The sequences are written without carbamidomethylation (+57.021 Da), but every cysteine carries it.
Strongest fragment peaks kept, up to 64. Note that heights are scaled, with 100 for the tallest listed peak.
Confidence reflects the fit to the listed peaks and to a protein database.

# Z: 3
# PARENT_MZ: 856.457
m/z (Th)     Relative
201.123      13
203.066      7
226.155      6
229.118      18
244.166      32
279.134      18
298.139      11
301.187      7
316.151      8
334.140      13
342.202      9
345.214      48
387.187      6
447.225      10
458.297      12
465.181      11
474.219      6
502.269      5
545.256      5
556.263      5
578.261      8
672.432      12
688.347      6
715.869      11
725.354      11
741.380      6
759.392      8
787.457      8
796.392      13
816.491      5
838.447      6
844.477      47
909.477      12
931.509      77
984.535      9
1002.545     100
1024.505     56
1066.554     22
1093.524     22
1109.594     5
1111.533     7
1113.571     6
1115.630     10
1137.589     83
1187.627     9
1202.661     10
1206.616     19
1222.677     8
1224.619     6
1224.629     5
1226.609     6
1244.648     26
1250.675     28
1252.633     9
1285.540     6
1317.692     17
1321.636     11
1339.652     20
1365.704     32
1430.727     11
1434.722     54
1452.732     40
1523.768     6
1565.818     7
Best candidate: IDLPIRDQDALDSLASGDTIITPK
P(correct): 0.99
Next best: none found
Chemical formula: C111H187N29O40
Calculated mass: 2566.3490 Da
Matched intensity: 66%
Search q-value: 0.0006
Source protein: Dicer 1 (U3MHS9)
Position in protein: 824-847
Organism: Nematostella vectensis
Precursor neutral mass: 2566.349 Da
Residues the ladder does not order: I1-D2, P4-D9, T19-I20, P23-K24
Matched peaks: 201.123 a2 | 203.066 internal-DS | 226.155 y2-H2O | 229.118 b2 | 244.166 y2 | 298.139 internal-LDS-H2O | 316.151 internal-LDS | 342.202 b3 | 345.214 y3 | 387.187 internal-ALDS | 458.297 y4 | 672.432 y6 | 725.354 internal-PIRDQD | 787.457 y7 | 844.477 y8 | 931.509 y9 | 984.535 y10-H2O | 1002.545 y10 | 1066.554 b9 | 1109.594 a10 | 1115.630 y11 | 1137.589 b10 | 1202.661 y12 | 1222.677 a11 | 1250.675 b11 | 1317.692 y13 | 1365.704 b12 | 1434.722 b13-H2O | 1452.732 b13 | 1565.818 b14

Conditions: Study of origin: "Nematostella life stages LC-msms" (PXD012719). The specimen is from Nematostella vectensis. Eggs dejellied with cysteine; lysis in 8 M urea/ammonium bicarbonate, DTT/iodoacetamide, trypsin digestion, C18 StageTip desalting; nanoUHPLC 180-min gradient on 50 cm PepMap C18, Q Exactive Plus, data-dependent top-15 HCD. The peptides come from proteins digested with trypsin. Peaks come from MaxQuant's processed lists, in which most multiply charged fragments are given as 1+.